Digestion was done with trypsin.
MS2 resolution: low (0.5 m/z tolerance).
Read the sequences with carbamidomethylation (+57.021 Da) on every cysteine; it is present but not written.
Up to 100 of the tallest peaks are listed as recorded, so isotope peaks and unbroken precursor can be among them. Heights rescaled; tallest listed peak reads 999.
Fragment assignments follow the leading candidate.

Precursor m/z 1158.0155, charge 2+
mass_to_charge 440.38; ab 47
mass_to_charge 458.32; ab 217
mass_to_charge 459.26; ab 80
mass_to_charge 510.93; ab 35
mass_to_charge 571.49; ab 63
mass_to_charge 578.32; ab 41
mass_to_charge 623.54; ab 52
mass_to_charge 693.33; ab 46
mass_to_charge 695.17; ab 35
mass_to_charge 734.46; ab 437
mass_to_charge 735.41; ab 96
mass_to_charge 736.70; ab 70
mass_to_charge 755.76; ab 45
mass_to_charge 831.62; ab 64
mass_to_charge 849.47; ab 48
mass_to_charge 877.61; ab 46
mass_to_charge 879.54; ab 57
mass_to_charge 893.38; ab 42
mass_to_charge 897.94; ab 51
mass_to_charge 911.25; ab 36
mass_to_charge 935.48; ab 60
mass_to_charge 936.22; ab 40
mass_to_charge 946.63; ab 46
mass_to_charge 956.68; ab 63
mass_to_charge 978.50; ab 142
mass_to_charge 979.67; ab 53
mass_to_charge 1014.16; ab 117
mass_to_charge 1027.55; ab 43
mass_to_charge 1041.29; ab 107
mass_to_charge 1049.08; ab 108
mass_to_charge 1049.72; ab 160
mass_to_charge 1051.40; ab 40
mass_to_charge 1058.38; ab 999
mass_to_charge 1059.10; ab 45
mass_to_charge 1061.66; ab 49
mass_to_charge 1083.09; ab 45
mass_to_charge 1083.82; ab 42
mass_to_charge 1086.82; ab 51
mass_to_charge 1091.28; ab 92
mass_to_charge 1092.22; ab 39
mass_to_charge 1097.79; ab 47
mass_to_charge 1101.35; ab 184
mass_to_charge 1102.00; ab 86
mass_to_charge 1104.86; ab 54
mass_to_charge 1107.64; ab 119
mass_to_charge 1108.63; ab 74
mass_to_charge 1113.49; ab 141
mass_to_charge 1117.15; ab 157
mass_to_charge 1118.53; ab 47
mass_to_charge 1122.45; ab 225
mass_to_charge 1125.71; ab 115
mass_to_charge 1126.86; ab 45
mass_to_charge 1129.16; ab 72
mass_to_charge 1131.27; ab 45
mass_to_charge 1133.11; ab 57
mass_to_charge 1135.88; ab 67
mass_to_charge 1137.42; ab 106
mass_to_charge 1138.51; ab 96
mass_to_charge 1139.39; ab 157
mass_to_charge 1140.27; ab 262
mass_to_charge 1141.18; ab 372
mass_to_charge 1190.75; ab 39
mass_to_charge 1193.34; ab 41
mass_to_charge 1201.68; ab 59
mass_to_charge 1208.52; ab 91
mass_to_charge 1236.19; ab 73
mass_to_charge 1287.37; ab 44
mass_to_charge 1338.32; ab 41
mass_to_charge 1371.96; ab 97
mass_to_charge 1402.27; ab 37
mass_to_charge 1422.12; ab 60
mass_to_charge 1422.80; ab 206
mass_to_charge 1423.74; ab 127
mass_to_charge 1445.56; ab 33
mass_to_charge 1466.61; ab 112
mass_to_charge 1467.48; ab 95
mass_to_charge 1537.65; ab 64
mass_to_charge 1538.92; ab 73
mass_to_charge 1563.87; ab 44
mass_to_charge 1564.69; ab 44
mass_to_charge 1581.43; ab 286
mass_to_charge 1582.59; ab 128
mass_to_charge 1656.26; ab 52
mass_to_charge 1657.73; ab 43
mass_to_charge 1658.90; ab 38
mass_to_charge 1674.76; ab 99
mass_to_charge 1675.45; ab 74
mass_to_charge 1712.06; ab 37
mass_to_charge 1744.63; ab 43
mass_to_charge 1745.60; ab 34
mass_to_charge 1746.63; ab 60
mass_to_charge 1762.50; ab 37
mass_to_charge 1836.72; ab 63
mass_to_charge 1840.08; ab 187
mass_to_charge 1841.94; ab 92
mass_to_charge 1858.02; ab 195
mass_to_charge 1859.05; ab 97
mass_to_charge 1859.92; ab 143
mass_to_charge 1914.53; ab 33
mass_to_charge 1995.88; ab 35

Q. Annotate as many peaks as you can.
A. y4 = 458.32, y5 = 571.49, y6 = 734.46, y7 = 849.47, y8 = 978.50, y9 = 1107.64, y11 = 1422.80, y12 = 1537.65, y13 = 1674.76, y17^2 = 1058.38, b8 = 893.38, b10 = 1208.52, b12 = 1466.61, b15 = 1858.02, y4-18 = 440.38, y13-17 = 1657.73, y17-18^2 = 1049.08, b6-18 = 623.54, b9-18 = 1061.66, y4+i = 459.26, y6+i = 735.41, y8+i = 979.67, y9+i = 1108.63, y11+i = 1423.74, b12+i = 1467.48, y13-17+i = 1658.90, b15+i = 1859.05

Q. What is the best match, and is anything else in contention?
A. {"ISPQQSHDWEEEDYLPEGR": 0.99}

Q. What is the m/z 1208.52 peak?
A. mz=1208.52; ion=b10; description=the first 10 residues (ISPQQSHDWE), charge 1+

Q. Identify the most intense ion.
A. What appears at m/z 1058.38 is y17^2, namely the last 17 residues (PQQSHDWEEEDYLPEGR), charge 2+.

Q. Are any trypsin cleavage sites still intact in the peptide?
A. No.